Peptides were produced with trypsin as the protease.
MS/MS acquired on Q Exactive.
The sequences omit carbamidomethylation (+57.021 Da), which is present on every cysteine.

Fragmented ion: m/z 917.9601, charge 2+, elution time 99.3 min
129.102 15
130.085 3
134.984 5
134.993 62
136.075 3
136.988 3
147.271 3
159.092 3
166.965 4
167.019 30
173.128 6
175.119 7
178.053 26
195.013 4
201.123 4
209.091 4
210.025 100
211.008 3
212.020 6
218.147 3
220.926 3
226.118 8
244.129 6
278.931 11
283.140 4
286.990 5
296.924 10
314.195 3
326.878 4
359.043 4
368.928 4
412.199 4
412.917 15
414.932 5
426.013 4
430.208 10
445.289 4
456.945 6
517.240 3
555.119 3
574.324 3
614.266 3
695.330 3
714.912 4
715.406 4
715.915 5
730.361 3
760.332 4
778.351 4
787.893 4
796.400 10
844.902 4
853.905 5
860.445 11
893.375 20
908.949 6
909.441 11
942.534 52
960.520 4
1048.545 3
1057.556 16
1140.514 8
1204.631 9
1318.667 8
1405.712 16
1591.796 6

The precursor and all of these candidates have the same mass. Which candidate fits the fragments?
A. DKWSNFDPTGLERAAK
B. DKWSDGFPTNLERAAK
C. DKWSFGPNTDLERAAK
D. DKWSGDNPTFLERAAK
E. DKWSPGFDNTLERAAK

A; DKWSNFDPTGLERAAK.

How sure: very high
Fragment matches:
ion	m/z
y1-H2O	129.102
y1-NH3	130.085
imm. W	159.092
y2-NH3	201.123
y2	218.147
b2-H2O	226.118
b2	244.129
b3-H2O	412.199
b3	430.208
y4	445.289
b4	517.240
y5	574.324
b5-NH3	614.266
b6-H2O	760.332
b6	778.351
y14-NH3²⁺	787.893
y14²⁺	796.400
b15²⁺	844.902
y15²⁺	860.445
b7	893.375
precursor-H2O²⁺	908.949
precursor-NH3²⁺	909.441
y9	942.534
y10	1057.556
y11	1204.631
y12	1318.667
y13	1405.712
y14	1591.796